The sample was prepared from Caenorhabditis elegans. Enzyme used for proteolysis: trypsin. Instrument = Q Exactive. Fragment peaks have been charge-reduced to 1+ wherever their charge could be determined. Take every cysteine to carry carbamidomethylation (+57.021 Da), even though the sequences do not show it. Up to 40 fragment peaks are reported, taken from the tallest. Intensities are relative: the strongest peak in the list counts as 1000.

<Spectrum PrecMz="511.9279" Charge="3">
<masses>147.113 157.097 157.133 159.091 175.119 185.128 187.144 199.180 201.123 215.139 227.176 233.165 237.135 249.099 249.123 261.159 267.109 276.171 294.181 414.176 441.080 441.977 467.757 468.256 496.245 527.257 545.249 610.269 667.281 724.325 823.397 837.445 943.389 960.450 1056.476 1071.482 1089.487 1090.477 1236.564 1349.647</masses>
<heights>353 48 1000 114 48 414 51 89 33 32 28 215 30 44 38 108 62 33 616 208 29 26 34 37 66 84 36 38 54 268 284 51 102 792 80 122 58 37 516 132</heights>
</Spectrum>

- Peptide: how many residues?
  The peptide is 13 residues long.

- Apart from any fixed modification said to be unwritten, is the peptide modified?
  None to report.

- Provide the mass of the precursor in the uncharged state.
  1532.762 Da. Working: subtract the proton mass 1.00728 from the m/z, then multiply by 3.

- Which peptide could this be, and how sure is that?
  ALIFEHVNNSDFK
Probability: 99%
Other possibilities: none

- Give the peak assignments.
  147.113 y1, 157.133 a2, 185.128 b2, 199.180 int LI-CO, 227.176 int LI, 233.165 int IF-CO, 237.135 int HV, 249.099 int EH-H2O, 261.159 int IF, 267.109 int EH, 276.171 y2-H2O, 294.181 y2, 414.176 int FEH, 527.257 int IFEH, 545.249 y9^2+, 610.269 y10-NH3^2+, 724.325 y6, 823.397 y7, 960.450 y8, 1071.482 y9-H2O, 1089.487 y9, 1236.564 y10, 1349.647 y11

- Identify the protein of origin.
  Casein kinase II subunit alpha (kin-3, P18334), residues 109 to 121.

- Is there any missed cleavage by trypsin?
  None.

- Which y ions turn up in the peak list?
  y1, y2, y6, y7, y8, y9, y10 and y11.